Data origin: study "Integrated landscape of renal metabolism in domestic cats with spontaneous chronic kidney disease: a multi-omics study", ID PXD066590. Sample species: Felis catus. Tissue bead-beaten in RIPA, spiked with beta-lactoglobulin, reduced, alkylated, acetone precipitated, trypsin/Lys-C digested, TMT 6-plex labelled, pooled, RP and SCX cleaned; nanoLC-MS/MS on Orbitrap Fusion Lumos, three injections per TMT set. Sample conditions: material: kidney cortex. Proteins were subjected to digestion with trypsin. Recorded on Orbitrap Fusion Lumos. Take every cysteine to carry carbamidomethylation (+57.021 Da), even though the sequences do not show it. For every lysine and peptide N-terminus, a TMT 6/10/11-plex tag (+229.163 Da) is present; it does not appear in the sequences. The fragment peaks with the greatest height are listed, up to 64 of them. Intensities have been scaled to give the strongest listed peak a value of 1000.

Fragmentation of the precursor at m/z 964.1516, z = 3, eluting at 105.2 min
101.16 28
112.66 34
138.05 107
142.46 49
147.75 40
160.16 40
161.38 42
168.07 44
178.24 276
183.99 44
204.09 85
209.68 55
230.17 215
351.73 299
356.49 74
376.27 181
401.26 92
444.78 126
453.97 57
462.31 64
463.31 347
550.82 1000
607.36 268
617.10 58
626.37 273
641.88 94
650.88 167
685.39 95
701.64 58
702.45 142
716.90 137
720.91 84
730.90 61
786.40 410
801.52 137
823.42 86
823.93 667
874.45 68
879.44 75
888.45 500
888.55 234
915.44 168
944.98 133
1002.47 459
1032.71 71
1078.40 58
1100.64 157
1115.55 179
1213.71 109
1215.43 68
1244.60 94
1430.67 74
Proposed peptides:
- KDVSPDLSCADELSECYSK	very high
Mods: only the fixed ones; Molecular formula: C114[13C]12H203N26[15N]3O43S2; Error: -0.5 ppm; Intensity explained: 79%; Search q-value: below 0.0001; From protein: Chloride channel CLIC-like protein 1 (CLCC1, A0ABI7ZH99); Location: 52-70; Protein's organism: Felis catus; Order not shown by the fragments: K1-D2, P5-D6, A10-D11
Peak labels:
101.16 28 (?)
112.66 34 (?)
138.05 107 (?)
142.46 49 (?)
147.75 40 (?)
160.16 40 (?)
161.38 42 (?)
168.07 44 (?)
178.24 276 (?)
183.99 44 (?)
204.09 85 (?)
209.68 55 (?)
230.17 215 (intact tag)
351.73 299 (b2++)
356.49 74 (?)
376.27 181 (y1)
401.26 92 (b3++)
444.78 126 (b4++)
453.97 57 (?)
462.31 64 (?)
463.31 347 (y2)
550.82 1000 (b6++)
607.36 268 (b7++)
617.10 58 (?)
626.37 273 (y3)
641.88 94 (b8-H2O++)
650.88 167 (b8++)
685.39 95 (?)
701.64 58 (?)
702.45 142 (b2)
716.90 137 (?)
720.91 84 (?)
730.90 61 (b9++)
786.40 410 (y4)
801.52 137 (b3)
823.42 86 (?)
823.93 667 (b11++)
874.45 68 (?)
879.44 75 (b12-H2O++)
888.45 500 (b12++)
888.55 234 (b4)
915.44 168 (y5)
944.98 133 (b13++)
1002.47 459 (y6)
1032.71 71 (?)
1078.40 58 (?)
1100.64 157 (b6)
1115.55 179 (y7)
1213.71 109 (b7)
1215.43 68 (?)
1244.60 94 (y8)
1430.67 74 (y10)